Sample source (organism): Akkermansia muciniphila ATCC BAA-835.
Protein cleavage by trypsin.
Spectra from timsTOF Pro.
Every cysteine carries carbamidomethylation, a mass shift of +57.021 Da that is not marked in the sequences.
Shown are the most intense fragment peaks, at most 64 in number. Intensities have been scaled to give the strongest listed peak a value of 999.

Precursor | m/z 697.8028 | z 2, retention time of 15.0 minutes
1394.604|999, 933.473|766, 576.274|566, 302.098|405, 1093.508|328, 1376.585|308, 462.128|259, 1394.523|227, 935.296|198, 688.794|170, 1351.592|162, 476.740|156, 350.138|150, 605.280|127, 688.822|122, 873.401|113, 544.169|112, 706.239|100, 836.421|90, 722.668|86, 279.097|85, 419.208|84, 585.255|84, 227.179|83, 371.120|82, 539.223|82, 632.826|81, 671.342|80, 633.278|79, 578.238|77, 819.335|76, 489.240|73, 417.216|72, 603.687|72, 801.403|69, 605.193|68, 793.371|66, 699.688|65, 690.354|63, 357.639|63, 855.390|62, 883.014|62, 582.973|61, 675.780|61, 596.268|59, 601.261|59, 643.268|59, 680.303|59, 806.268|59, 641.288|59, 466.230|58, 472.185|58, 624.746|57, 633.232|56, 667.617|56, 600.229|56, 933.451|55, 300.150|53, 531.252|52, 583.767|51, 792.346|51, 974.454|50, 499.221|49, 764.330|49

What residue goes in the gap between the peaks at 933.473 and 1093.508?
With a residue mass of 160.031, cysteine (C) with carbamidomethylation matches the gap of 160.035.

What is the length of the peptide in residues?
Length: 13 residues.

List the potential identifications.
1. N(deam)ADCPFISAEGGR [fairly confident, 95%]

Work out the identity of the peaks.
489.24: y5+, 576.27: y6+, 836.42: y8+, 933.47: y9+, 1093.51: y10+, 302.10: b3+, 462.13: b4+, 706.24: b6+, 819.34: b7+, 671.34: y7-H2O+, 596.27: y11-NH3++, 688.79: precursor-H2O++, 1394.60: precursor+